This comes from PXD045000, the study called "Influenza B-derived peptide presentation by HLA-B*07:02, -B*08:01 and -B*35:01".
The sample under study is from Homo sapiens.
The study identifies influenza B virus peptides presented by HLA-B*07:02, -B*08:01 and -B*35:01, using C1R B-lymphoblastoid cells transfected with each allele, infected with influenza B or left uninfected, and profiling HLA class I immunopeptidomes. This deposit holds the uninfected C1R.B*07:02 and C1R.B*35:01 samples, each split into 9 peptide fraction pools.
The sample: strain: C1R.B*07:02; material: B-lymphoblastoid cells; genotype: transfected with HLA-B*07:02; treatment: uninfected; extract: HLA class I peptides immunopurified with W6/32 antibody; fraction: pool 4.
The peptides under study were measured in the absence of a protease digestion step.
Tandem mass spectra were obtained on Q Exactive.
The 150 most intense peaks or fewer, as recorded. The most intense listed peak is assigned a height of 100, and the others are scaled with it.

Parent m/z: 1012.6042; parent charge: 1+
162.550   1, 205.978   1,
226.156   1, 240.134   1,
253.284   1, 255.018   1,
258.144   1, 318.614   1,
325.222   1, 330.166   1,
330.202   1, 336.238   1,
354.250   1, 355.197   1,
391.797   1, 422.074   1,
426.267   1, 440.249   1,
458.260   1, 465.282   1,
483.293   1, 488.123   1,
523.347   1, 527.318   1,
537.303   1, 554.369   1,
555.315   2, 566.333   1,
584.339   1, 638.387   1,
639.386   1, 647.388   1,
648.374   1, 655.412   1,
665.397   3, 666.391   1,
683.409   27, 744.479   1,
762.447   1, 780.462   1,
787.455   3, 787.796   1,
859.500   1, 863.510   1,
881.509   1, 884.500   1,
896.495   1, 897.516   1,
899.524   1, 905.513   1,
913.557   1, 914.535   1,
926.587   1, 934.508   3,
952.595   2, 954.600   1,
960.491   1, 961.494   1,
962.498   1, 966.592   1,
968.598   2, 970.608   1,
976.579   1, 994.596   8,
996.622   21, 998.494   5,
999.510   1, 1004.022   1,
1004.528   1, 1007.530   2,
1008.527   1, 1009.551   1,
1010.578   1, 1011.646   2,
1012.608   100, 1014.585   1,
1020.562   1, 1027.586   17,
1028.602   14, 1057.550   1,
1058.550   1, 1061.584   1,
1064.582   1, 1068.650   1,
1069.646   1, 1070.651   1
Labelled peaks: 226.156 [b(2)], 330.166 [ETV internal], 330.202 [y(3)], 354.250 [b(3)], 355.197 [PKE internal], 458.260 [KETV internal], 465.282 [b(4)-H2O], 483.293 [b(4)], 555.315 [PKETV internal], 566.333 [b(5)-H2O], 584.339 [b(5)], 655.412 [a(6)], 665.397 [b(6)-H2O], 683.409 [b(6)], 762.447 [b(7)-H2O], 780.462 [b(7)], 787.455 [y(7)], 881.509 [b(8)], 994.596 [precursor-H2O], 1012.608 [precursor]
Putative IDs:
  KPKETVPTL - secure
Modified residues: none
Formula: C46H81N11O14
Calculated mass: 1011.5964 Da
Matched intensity: 63%
Bond coverage: 7 of 8
Precursor neutral mass: 1011.597 Da
Order taken from the database: K1-P2